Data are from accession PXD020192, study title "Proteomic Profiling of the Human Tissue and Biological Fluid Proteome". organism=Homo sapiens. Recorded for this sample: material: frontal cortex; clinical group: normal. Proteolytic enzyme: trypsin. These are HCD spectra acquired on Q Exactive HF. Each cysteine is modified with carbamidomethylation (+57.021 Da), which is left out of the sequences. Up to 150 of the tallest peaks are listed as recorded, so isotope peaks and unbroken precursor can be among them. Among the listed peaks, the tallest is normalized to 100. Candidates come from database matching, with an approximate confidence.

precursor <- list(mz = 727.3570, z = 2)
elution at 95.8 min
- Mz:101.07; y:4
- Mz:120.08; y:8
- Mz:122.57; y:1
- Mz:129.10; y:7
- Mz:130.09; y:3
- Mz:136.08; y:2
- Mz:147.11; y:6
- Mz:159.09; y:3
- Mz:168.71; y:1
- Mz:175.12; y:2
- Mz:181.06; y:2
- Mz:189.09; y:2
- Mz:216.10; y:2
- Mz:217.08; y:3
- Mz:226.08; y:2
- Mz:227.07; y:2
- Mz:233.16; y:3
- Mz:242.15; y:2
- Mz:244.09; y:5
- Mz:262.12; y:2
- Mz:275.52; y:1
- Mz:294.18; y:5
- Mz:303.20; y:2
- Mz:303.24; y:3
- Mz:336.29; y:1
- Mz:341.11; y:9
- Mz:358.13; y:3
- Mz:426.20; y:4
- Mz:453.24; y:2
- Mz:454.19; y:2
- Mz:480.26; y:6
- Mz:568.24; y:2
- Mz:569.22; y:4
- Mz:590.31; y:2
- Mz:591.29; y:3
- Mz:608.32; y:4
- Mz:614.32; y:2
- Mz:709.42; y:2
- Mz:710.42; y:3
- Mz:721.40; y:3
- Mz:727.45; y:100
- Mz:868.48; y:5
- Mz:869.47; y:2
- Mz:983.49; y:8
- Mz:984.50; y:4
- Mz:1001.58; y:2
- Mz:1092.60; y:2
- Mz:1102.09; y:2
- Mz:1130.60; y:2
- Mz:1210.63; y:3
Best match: QDNLDFIQWFK (very high, 99%)
Modified residues: none | Elemental formula: C69H96N16O19 | Calculated monoisotopic mass: 1452.7038 Da | Mass error: -3.0 ppm | Explained intensity: 42% | Peptide ends: one end was not made by the enzyme | Order not shown by the fragments: Q1-D2
Peak annotations: y1 = 147.11, y2 = 294.18, y3 = 480.26, y4 = 608.32, y5 = 721.40, y6 = 868.48, y7 = 983.49, y9 = 1210.63, b2 = 244.09, b3 = 358.13, y1-H2O = 129.10, y1-NH3 = 130.09, y4-H2O = 590.31, y4-NH3 = 591.29, b2-H2O = 226.08, b2-NH3 = 227.07, b3-NH3 = 341.11, b4-NH3 = 454.19, b5-H2O = 568.24, b5-NH3 = 569.22, a1 = 101.07, a2 = 216.10, internal IQ = 242.15, immonium F = 120.08, immonium W = 159.09, y7 isotope = 984.50